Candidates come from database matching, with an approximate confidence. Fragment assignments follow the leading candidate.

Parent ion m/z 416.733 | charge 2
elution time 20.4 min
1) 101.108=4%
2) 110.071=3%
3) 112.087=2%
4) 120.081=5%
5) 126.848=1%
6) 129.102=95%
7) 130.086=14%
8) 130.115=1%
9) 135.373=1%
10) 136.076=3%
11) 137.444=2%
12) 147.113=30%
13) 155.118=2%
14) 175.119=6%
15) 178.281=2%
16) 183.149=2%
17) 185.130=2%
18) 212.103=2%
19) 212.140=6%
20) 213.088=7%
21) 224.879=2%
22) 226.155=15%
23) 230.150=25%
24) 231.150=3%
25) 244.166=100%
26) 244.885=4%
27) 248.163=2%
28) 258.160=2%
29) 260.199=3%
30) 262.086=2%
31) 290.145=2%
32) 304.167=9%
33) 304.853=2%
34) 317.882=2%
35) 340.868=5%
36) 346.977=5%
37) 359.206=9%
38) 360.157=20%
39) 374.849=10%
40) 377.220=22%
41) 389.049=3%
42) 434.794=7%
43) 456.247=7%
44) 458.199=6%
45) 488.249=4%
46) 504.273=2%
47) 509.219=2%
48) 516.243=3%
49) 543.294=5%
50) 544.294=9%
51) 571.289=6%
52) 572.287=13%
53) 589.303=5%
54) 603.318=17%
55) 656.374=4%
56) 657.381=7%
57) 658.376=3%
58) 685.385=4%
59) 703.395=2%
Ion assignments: y1 = 147.113, y2 = 244.166, y4 = 456.247, y5 = 603.318, b2 = 230.150, b3 = 377.220, b5 = 589.303, y1-H2O = 129.102, y1-NH3 = 130.086, y2-H2O = 226.155, b2-H2O = 212.140, b3-H2O = 359.206, b5-H2O = 571.289, int PN(+0.98) = 213.088, int FPN(+0.98) = 360.157, int KFPN(+0.98) = 488.249, immonium K = 101.108, immonium F = 120.081
Sequence: TKFPN(+0.98)PK (prob. 0.95)
Molecular formula: C39H61N9O11
Calculated monoisotopic mass: 831.4491 Da
Residues whose order the peaks leave open: T1-K2, P4-N5

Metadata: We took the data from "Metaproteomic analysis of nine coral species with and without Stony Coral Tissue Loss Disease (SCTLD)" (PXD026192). Recorded for this sample: organism: Pseudodiploria clivosa; material: coral nubbin (tissue with skeleton). Digestion enzyme: trypsin. MS used: Orbitrap Fusion Lumos.